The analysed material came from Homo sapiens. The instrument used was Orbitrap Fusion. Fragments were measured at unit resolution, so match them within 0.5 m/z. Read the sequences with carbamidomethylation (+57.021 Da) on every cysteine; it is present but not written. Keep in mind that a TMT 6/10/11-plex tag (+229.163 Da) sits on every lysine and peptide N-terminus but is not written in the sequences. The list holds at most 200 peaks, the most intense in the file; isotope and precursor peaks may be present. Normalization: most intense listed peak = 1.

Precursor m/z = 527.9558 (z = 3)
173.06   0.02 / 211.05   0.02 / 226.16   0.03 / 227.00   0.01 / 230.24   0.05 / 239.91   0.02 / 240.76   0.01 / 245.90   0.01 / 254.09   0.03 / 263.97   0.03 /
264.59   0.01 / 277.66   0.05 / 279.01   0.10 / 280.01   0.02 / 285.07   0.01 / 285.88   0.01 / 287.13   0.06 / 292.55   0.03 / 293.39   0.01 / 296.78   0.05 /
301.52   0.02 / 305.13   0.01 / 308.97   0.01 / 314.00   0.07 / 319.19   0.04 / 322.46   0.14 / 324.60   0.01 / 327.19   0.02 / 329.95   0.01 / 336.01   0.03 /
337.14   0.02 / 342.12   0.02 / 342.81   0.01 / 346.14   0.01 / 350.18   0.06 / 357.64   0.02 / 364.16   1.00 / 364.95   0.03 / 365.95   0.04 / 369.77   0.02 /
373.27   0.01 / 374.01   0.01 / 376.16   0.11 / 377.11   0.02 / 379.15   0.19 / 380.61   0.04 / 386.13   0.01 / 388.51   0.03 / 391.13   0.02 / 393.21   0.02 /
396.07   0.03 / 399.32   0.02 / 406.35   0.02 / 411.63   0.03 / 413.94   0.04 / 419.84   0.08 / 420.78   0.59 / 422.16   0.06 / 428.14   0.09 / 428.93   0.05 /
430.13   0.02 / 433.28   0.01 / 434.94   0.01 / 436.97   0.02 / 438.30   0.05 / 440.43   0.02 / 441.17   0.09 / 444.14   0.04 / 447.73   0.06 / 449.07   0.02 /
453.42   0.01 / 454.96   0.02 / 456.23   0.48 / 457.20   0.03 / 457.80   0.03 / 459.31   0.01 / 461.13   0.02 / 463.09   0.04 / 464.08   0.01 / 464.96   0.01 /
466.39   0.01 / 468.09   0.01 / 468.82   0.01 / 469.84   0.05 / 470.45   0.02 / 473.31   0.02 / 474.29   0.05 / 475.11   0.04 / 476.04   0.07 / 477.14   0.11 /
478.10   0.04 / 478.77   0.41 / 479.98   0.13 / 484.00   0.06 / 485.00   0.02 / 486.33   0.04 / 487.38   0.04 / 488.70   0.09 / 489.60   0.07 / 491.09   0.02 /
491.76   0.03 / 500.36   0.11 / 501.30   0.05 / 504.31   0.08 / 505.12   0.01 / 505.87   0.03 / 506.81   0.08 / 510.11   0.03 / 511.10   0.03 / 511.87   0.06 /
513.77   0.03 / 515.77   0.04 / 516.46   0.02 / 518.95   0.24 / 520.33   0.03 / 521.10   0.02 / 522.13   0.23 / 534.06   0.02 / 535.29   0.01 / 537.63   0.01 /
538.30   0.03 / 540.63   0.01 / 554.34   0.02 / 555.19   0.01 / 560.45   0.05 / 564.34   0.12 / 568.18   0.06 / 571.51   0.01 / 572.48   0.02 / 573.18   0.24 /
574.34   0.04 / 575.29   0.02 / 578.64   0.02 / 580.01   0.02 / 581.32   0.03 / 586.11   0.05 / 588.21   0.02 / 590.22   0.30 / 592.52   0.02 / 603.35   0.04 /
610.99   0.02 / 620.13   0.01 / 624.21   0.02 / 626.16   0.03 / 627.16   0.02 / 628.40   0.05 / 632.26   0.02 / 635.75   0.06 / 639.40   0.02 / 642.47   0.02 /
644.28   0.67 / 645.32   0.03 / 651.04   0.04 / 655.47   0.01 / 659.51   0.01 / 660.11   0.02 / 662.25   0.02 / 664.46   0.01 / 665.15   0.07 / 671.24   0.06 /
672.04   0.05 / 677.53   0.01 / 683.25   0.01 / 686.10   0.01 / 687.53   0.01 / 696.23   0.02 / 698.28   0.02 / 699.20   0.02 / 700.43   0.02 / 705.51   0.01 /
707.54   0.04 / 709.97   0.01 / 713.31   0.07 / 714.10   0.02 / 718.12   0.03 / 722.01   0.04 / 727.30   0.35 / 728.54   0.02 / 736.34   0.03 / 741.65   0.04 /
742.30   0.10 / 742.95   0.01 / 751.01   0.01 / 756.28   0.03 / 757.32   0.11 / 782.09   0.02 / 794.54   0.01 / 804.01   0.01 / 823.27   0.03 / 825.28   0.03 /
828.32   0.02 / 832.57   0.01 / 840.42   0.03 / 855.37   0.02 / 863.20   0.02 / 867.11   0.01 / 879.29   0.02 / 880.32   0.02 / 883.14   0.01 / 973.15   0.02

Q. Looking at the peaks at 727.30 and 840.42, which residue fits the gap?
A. The gap equals 113.12 and corresponds to leucine or isoleucine (L/I), which has a residue mass of 113.08.

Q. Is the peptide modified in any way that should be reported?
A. Yes. Mods: phosphorylation on S7.

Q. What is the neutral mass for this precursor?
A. 1580.846 Da, the result of (m/z minus 1.00728) times 3.

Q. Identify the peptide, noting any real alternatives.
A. NVFHIAS(+79.97)QK [very strong, 99%]

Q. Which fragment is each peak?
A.
b4²⁺: 364.16
y4-H3PO4: 644.28
b5²⁺: 420.78
b6²⁺: 456.23
b4: 727.30
b3: 590.22
y3-H3PO4 or b3-NH3: 573.18
prec-H2O³⁺: 522.13
y5-H3PO4²⁺: 379.15
y5-H3PO4: 757.32
y1: 376.16
y4: 742.30
y5²⁺: 428.14
y2: 504.31
y3: 671.24
y4-H3PO4 iso1: 645.32
b5: 840.42
y1 iso1: 377.11
y2 iso1: 505.12

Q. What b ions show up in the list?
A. b3, b4, b5 and b6.